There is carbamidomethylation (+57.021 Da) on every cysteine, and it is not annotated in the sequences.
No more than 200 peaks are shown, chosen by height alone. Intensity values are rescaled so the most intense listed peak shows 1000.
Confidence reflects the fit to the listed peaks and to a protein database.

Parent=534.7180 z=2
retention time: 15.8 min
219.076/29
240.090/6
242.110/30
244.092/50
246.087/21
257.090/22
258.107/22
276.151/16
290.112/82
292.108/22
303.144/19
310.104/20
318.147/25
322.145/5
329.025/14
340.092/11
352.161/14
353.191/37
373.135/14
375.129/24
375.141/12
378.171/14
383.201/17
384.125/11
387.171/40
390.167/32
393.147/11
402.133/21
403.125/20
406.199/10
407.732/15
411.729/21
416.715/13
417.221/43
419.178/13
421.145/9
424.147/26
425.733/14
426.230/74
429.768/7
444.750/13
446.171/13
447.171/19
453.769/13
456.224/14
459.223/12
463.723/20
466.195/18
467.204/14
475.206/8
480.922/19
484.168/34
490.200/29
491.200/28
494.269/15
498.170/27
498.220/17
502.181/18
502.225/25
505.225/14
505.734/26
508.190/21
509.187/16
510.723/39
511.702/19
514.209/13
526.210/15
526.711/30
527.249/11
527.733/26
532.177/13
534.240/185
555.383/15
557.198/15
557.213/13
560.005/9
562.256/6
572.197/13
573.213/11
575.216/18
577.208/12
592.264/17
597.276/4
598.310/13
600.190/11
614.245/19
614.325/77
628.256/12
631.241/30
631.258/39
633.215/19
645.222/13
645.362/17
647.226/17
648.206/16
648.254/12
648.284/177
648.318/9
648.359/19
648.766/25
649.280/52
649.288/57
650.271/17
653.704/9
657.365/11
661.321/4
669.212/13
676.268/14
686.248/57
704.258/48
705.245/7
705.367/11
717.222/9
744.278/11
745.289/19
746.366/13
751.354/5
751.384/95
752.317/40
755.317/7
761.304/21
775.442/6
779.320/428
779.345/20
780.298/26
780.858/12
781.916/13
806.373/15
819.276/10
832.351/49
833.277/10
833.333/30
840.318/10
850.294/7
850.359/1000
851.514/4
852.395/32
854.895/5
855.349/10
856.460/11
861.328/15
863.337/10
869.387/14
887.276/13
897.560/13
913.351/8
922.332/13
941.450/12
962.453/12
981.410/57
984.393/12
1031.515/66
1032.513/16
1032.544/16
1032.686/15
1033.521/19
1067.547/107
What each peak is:
y2 276.151
y5 648.284
y6 779.320
y6^2 390.167
y7 850.359
y8 981.410
b2 219.076
b3 290.112
b8 922.332
y5-NH3 631.258
y6-H2O 761.304
y7-H2O 832.351
y7-NH3 833.333
b6-NH3 647.226
precursor-NH3^2 526.210
int NE 244.092
int NEE 373.135
int AMNE 446.171
Interpretation: SMAMNEEEK (99%)
PTMs: none
Calculated mass: 1067.4263 Da
Bonds covered: 6 of 8
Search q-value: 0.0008
From protein: ATP-dependent zinc metalloprotease FtsH (ftsH, B8H444)
Location: 399-407
Organism: Caulobacter vibrioides
Observed mass: 1067.421 Da
Residues whose order the peaks leave open: N5-E7

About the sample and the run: Sample organism: Caulobacter vibrioides NA1000. The sample: strain: NA1000; medium: PYE. Digestion enzyme: trypsin. Instrument | timsTOF Pro.